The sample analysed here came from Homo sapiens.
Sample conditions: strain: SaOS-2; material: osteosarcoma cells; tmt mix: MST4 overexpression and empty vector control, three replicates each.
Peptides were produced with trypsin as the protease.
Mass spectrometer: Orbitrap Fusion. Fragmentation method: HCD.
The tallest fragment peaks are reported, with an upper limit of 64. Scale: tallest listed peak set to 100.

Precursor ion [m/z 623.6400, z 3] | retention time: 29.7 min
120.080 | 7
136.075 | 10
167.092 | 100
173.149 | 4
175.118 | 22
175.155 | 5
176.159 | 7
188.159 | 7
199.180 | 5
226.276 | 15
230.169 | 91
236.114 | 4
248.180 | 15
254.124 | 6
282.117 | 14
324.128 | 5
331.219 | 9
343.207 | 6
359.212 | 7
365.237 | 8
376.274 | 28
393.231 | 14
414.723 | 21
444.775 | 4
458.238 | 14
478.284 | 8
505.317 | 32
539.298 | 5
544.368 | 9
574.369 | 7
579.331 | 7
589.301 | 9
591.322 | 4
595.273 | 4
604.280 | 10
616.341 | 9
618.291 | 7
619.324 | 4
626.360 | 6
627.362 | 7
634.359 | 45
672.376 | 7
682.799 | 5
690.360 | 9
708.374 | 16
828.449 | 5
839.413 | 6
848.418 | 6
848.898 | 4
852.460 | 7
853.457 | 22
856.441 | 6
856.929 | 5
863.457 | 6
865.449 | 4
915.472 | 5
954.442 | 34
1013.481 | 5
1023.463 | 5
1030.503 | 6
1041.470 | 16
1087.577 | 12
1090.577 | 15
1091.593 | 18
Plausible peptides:
1. [+229.1629]-TFTEMDSH[+57.0215]EEK[+229.1629] - 0.90
PTMs: a TMT 6/10/11-plex tag on the N-terminus, carbamidomethylation on H8 and a TMT 6/10/11-plex tag on K11 | Molecular formula: C74[13C]8H127N17[15N]2O28S | Precursor error: -2.5 ppm | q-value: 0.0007 | Source protein: Coatomer subunit delta (ARCN1, P48444) | Protein positions: 132-142 | Organism: Homo sapiens | Neutral mass: 1867.898 Da
Fragment assignments: 376.274 (y1), 505.317 (y2), 634.359 (y3), 414.723 (y4(2+)), 915.472 (y5), 458.238 (y5(2+)), 1030.503 (y6), 331.219 (b1), 478.284 (b2), 579.331 (b3), 708.374 (b4), 839.413 (b5), 954.442 (b6), 1041.470 (b7), 682.799 (b9(2+)), 690.360 (b4-H2O), 1023.463 (b7-H2O), 1013.481 (a7), 120.080 (Imm-F), 230.169 (tag ion)